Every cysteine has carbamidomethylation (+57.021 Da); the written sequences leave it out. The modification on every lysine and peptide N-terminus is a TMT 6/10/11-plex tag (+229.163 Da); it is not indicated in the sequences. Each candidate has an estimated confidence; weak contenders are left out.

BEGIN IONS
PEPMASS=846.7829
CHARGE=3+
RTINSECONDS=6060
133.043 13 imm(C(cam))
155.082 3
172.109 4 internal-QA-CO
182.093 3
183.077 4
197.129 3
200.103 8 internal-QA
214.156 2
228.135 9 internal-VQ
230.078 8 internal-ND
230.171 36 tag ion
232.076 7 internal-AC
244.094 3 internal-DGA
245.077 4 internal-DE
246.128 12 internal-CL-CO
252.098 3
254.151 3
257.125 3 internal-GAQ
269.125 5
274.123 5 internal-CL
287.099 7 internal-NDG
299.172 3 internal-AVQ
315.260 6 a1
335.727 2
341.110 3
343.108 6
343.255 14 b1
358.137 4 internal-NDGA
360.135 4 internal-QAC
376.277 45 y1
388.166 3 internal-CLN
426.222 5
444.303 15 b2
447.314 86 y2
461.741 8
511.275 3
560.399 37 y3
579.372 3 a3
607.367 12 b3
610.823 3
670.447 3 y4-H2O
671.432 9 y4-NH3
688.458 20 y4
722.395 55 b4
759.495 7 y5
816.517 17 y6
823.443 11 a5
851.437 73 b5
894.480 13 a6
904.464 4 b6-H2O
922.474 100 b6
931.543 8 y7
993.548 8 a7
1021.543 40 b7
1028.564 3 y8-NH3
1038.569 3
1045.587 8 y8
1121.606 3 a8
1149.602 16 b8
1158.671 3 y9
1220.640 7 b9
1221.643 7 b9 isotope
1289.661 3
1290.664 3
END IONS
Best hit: LTYDEAVQACLNDGAQIAK (prob. 99%)
PTMs: only the fixed ones; Calculated mass: 2537.3201 Da; Intensity explained: 92%; Protein: Hyaluronan and proteoglycan link protein 1 (Hapln1, Q9QUP5); Residues: 272-290; Taxon: Mus musculus

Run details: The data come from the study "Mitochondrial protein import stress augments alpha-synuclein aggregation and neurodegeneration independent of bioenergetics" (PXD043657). The sample is from Mus musculus. Sample details: material: spinal cord, Triton X-100 insoluble fraction; extract: 0.5% Triton X-100 insoluble fraction. Cleavage enzyme: trypsin. Acquisition instrument: Orbitrap Fusion Lumos.